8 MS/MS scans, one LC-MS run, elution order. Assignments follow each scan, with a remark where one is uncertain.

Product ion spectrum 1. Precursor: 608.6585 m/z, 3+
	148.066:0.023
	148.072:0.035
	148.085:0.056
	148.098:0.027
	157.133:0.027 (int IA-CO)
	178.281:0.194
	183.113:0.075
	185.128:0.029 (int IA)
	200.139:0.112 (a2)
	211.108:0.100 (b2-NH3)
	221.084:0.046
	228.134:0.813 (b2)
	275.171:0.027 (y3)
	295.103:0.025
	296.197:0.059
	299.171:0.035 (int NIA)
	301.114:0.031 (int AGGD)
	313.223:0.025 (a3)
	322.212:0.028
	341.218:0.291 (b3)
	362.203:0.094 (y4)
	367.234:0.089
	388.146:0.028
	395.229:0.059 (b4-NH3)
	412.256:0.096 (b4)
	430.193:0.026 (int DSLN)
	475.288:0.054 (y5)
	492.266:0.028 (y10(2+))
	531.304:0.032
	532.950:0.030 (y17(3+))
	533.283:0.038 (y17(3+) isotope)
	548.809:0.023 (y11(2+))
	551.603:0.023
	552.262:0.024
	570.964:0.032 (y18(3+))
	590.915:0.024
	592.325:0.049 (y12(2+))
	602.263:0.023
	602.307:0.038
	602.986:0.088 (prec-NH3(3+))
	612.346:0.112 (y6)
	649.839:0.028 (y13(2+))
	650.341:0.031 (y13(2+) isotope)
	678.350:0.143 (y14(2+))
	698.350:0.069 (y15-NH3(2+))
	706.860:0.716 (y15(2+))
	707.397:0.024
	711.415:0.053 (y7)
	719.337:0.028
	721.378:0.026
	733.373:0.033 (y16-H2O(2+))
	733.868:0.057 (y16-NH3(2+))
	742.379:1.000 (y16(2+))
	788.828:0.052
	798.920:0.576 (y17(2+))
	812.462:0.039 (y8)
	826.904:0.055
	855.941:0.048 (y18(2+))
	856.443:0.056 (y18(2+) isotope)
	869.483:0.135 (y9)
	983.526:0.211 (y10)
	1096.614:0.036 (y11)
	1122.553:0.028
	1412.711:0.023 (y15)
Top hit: LNIAGGDSLNGTVHISGAK
Reliability: low, 50%
Could also be: LNLAGGDSLNGTVHISGAK - low, 50%
Neutral mass: 1822.954 Da

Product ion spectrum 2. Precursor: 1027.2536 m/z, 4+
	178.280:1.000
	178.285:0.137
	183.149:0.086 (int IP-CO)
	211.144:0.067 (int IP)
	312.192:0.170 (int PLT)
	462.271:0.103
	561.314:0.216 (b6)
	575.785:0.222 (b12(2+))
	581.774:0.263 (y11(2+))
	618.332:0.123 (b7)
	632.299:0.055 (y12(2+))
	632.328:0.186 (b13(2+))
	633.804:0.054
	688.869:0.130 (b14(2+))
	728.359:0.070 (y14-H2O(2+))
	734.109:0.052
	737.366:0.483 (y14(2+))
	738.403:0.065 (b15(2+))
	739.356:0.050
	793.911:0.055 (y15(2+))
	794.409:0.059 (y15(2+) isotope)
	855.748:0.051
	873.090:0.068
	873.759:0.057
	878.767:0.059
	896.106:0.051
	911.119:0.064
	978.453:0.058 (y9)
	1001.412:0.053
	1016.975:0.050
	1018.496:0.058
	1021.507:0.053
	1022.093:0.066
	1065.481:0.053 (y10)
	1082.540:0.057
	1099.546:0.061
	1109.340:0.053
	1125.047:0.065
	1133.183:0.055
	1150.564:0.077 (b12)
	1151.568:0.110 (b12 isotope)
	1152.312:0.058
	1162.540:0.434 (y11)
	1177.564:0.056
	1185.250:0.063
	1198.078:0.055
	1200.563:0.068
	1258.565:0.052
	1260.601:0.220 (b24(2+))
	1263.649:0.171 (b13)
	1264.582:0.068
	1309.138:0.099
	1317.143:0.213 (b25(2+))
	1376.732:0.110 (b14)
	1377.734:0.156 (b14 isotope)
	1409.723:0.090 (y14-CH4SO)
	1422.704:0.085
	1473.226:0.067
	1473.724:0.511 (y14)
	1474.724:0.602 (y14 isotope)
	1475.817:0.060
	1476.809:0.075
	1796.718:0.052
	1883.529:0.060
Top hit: HAPAAIGPYSQGIIVNNM[Oxidation]FYSSGQIPLTPSGEM[Oxidation]VNGDIK
Reliability: fairly high, 90%
Could also be: none
Elemental formula: C181H281N47O58S2
Explained intensity: 61%
Bonds covered: 12 of 38
Neutral mass: 4104.985 Da

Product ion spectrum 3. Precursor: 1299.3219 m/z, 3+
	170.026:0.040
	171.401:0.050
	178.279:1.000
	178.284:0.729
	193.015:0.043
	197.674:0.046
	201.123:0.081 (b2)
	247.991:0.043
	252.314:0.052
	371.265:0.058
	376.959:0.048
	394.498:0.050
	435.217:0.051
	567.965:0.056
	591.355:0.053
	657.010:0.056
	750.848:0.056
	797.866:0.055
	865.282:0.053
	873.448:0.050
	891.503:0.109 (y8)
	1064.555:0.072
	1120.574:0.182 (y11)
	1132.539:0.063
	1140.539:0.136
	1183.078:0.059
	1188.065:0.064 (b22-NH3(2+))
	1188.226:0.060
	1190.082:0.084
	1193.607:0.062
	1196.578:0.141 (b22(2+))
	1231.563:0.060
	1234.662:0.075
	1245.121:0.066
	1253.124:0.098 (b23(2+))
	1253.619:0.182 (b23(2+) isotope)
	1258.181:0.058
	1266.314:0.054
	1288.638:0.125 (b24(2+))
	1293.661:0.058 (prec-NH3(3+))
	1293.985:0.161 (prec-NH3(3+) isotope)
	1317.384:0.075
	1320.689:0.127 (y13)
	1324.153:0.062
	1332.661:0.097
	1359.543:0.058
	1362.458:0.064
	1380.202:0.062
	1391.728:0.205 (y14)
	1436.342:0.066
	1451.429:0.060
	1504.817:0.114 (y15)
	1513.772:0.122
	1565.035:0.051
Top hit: SLTQLAEEHGFTVVNQHSDANIIASIGGDGTFLQAVR
Reliability: low, 60%
Could also be: none
Neutral mass: 3894.944 Da

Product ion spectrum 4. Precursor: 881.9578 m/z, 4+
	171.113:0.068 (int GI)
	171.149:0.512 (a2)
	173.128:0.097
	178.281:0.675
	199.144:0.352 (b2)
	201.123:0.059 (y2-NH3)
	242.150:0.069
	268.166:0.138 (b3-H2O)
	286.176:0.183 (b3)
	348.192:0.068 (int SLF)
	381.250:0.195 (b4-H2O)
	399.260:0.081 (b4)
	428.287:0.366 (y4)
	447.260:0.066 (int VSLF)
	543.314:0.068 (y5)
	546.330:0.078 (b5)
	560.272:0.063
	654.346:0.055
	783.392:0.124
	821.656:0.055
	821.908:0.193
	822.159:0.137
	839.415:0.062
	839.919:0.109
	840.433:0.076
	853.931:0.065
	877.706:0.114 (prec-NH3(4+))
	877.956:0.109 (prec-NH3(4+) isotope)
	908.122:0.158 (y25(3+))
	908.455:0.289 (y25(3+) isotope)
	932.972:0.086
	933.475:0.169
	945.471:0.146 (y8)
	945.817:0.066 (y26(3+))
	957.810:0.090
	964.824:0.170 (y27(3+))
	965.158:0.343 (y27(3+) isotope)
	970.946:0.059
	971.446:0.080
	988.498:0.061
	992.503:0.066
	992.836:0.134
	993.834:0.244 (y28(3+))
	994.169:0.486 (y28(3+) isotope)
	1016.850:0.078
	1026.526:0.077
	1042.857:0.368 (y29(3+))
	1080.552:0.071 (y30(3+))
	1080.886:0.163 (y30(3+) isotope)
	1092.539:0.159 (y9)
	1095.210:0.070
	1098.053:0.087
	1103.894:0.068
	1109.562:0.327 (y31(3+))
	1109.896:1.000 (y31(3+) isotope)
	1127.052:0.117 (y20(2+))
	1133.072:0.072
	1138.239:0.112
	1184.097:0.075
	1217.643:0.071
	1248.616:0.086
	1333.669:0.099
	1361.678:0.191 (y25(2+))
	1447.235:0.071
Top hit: VVSLFSGIGGIELGLHQSGHTTEIFC[+71.0371]EVDPLAK
Reliability: fairly high, 90%
Could also be: none
Neutral mass: 3523.802 Da

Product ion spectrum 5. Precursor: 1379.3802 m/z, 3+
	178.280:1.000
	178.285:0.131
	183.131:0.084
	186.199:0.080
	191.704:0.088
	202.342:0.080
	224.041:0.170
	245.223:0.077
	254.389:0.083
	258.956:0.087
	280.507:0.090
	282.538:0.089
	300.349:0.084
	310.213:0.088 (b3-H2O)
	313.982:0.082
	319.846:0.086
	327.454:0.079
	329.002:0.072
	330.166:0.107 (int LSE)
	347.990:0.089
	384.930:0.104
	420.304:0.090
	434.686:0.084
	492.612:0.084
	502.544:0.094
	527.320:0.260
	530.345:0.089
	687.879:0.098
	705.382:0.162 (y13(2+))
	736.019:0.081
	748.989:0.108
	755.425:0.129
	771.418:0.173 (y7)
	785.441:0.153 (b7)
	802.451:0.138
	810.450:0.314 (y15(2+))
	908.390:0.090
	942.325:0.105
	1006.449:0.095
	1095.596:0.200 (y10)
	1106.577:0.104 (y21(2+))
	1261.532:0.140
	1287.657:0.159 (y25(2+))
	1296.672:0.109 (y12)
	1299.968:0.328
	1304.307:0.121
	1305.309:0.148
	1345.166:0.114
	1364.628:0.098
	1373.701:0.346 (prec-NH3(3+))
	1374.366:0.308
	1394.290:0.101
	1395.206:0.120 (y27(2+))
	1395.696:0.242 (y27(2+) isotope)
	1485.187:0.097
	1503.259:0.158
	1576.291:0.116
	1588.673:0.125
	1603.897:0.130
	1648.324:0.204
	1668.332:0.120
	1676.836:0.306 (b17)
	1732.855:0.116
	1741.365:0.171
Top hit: LTLSELQGGSFTITNGGTFGSLM[Oxidation]STPILNSPQVGILGM[Oxidation]HK
Reliability: fairly high, 90%
Could also be: none
Elemental formula: C181H295N47O59S2
Explained intensity: 28%
Bonds covered: 10 of 39
Neutral mass: 4135.119 Da

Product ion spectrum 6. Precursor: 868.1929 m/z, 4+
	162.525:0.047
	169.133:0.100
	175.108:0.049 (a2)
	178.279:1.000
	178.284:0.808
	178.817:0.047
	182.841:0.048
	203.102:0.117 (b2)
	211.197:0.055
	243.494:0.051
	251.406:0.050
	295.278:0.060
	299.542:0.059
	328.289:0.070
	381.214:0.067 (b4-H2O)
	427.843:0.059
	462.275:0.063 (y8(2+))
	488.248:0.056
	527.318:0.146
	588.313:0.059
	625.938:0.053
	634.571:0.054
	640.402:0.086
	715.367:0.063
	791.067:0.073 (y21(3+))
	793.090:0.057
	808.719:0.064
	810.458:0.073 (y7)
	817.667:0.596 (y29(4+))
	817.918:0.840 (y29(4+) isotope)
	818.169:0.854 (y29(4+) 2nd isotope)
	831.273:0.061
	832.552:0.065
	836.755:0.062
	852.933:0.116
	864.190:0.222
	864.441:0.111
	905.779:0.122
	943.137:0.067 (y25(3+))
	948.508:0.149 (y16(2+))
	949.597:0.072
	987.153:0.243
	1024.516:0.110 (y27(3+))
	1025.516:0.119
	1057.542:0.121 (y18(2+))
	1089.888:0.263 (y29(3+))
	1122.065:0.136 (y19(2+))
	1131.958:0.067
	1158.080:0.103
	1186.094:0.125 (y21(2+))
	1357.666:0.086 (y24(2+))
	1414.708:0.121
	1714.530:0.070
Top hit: TTPVLMLDDIGAESMTSWVRDEVIGTVLQHR
Reliability: fairly high, 90%
Could also be: none
Elemental formula: C150H245N41O49S2
Explained intensity: 45%
Bonds covered: 10 of 30
Neutral mass: 3468.742 Da

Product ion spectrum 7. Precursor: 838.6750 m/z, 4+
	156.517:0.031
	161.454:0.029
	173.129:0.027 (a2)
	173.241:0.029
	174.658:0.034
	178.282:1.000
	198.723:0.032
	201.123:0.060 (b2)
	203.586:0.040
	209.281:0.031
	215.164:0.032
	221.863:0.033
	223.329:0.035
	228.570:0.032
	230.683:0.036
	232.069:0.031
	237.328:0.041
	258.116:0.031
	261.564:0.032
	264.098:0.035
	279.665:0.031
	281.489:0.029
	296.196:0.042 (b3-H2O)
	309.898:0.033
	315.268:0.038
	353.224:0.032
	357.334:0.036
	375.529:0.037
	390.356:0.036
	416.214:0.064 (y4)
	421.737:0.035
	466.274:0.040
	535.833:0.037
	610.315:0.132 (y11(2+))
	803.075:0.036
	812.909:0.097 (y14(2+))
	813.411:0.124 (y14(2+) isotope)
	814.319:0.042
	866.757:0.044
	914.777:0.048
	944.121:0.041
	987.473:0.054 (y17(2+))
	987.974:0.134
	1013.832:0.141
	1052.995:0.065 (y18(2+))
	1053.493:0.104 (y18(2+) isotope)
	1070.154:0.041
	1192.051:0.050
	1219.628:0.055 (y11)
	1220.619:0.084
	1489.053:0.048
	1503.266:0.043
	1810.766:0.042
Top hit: LSIPISFVLNYMDSFYELPSFVHVHPGDK
Reliability: low, 60%
Could also be: none
Neutral mass: 3350.671 Da

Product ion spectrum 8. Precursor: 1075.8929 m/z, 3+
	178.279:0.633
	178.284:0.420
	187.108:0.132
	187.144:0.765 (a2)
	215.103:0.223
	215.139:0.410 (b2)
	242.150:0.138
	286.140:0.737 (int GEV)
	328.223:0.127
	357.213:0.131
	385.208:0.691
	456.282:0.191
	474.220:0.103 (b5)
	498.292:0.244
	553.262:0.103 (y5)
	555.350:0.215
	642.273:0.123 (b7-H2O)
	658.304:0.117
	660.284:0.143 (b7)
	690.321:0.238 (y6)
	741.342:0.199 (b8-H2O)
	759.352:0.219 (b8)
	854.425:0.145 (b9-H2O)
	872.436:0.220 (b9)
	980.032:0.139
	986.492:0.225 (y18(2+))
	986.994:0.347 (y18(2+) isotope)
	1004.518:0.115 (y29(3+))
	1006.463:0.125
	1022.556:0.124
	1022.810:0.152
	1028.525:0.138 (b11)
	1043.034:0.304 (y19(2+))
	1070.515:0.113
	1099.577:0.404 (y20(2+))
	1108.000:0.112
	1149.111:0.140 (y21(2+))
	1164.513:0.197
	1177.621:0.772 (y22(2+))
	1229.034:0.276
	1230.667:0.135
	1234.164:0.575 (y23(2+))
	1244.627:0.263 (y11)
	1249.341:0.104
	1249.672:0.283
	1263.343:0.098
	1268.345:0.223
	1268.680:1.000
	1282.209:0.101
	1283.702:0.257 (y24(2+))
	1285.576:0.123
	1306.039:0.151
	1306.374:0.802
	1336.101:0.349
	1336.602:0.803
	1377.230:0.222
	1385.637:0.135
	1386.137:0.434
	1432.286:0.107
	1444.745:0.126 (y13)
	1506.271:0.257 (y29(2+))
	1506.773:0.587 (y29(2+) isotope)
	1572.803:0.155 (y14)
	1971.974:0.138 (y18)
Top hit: TISGDGEVIGVLIGENVQSIAQELIHYGADK
Reliability: fairly high, 90%
Could also be: none
Elemental formula: C141H229N37O49
Explained intensity: 46%
Bonds covered: 14 of 30
Neutral mass: 3224.657 Da

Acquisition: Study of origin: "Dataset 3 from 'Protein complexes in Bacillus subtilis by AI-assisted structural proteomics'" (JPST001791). The origin of the sample is Bacillus subtilis subsp. subtilis str. 168. Digest: trypsin. The instrument in this experiment was Orbitrap Fusion Lumos.